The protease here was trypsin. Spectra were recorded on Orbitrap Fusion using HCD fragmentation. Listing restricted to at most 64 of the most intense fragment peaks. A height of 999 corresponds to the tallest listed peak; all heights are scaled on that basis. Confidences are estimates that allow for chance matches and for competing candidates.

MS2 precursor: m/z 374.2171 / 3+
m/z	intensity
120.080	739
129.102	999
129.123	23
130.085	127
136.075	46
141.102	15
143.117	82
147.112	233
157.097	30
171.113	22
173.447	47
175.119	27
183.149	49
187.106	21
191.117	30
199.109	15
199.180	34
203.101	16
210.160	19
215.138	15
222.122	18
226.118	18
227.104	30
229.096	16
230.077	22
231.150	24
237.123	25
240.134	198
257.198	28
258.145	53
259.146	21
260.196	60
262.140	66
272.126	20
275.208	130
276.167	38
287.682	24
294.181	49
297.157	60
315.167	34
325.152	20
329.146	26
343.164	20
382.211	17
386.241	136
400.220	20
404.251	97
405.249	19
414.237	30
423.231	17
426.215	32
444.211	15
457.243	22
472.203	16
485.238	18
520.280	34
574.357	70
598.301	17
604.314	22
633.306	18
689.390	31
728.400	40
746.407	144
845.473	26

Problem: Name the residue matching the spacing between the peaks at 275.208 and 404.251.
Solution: The two peaks differ by 129.043; this matches glutamate (E), residue mass 129.043.

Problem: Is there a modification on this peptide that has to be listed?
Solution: No modifications to list.

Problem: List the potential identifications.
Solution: FKVGDGIEKK
Match confidence: 99%

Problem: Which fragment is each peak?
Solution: y1-H2O+ 129.102, immonium F 120.080, y1+ 147.112, internal-EK-H2O 240.134, y7+ 746.407, y3-H2O+ 386.241, y2+ 275.208, y1-NH3+ 130.085, y3+ 404.251, internal-GI-CO 143.117, y5+ 574.357, internal-EK 258.145, y7-H2O+ 728.400, b2+ 276.167, y6+ 689.390, y8-H2O++ 414.237, internal-VG 157.097, y2-H2O+ 257.198, internal-VGDG 329.146, y8+ 845.473, y5++ 287.682, internal-GDG 230.077, b6+ 604.314, internal-GI 171.113, b2-NH3+ 259.146, internal-VGD 272.126, internal-GDGI 343.164, internal-KVGD 400.220

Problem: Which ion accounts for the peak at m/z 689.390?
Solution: Peak m/z 689.390 -> y6+: the last 6 residues (DGIEKK), charge 1+.

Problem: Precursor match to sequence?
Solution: +0.6 ppm, based on a calculated m/z of 374.2169.

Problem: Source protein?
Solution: Elongation factor Ts (tsf, D5RFA6), residues 277 to 286.